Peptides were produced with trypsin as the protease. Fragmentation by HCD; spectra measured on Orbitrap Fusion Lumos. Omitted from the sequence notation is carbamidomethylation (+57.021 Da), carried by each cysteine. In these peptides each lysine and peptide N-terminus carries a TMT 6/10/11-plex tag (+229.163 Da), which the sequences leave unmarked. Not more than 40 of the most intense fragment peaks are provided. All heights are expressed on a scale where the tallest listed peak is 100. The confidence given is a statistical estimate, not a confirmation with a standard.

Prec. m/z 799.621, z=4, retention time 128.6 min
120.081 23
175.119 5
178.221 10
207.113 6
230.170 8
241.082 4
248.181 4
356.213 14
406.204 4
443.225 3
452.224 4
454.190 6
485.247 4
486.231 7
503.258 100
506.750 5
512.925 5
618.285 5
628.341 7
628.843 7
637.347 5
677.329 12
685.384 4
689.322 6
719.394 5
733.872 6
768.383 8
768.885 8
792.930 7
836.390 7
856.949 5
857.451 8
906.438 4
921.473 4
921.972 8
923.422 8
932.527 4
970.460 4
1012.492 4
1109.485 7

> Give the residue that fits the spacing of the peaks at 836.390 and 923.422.
Difference 87.032, in line with serine (S) (residue mass 87.032).

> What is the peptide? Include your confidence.
GS(ph)PVRHSPPELSQEEFGESFADPGSSR
Confidence: confident
Next best: none in contention

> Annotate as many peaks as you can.
* 175.12 = y1
* 406.20 = y4
* 503.26 = y5
* 618.29 = y6
* 689.32 = y7
* 836.39 = y8
* 923.42 = y9
* 1109.49 = y11
* 454.19 = b2
* 677.33 = b10^2
* 733.87 = b11^2
* 970.46 = b15^2
* 485.25 = y5-H2O
* 486.23 = y5-NH3
* 356.21 = b2-H3PO4
* 932.53 = b7-H3PO4
* 1012.49 = b7-H2O
* 506.75 = b7-H2O^2
* 628.34 = b10-H3PO4^2
* 768.38 = b12-H2O^2
* 856.95 = b14-H3PO4^2
* 921.47 = b15-H3PO4^2
* 120.08 = F immonium
* 230.17 = intact tag
* 628.84 = b10-H3PO4^2+i
* 768.89 = b12-H2O^2+i
* 857.45 = b14-H3PO4^2+i
* 921.97 = b15-H3PO4^2+i

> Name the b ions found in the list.
b2, b10, b11 and b15.

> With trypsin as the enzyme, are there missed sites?
missed=1; after R5.

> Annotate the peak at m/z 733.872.
The m/z 733.872 peak is b11^2, meaning the first 11 residues (GSPVRHSPPEL), charge 2+.